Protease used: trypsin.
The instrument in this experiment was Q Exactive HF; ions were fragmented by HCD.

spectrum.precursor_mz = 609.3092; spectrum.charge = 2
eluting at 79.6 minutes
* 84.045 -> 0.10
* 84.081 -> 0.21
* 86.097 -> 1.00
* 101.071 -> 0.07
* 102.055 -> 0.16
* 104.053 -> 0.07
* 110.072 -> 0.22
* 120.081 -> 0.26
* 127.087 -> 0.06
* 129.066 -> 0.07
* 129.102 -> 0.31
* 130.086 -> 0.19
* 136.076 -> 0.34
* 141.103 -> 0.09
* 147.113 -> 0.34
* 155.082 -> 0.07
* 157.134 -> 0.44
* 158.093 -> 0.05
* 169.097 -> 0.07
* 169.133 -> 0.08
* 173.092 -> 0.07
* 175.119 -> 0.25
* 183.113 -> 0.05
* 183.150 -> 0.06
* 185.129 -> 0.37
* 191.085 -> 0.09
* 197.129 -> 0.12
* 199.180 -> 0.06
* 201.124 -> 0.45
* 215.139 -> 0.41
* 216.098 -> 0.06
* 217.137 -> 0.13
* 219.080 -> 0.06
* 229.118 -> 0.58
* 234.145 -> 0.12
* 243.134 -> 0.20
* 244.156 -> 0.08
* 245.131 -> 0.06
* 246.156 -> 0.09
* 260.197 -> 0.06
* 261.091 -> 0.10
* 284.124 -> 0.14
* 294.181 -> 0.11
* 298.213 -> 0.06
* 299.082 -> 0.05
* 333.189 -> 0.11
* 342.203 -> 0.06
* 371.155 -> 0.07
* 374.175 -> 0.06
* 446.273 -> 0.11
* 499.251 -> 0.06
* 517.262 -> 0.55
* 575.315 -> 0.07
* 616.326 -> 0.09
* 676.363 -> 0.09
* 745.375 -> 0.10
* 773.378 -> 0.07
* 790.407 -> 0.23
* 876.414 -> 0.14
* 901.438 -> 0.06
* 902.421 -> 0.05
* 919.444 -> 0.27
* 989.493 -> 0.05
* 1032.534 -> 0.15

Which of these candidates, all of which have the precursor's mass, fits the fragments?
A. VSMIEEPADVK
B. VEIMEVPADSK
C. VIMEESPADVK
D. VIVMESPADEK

B, namely VEIMEVPADSK.

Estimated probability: 0.99
Annotation: 147.113 y1, 234.145 y2, 517.262 y5, 616.326 y6, 745.375 y7, 876.414 y8, 989.493 y9, 229.118 b2, 342.203 b3, 129.102 y1-H2O, 130.086 y1-NH3, 499.251 y5-H2O, 201.124 a2, 284.124 internal PAD, 371.155 internal PADS, 374.175 internal EIM, 84.045 immonium E-H2O, 84.081 immonium K-NH3, 86.097 immonium L/I, 102.055 immonium E, 104.053 immonium M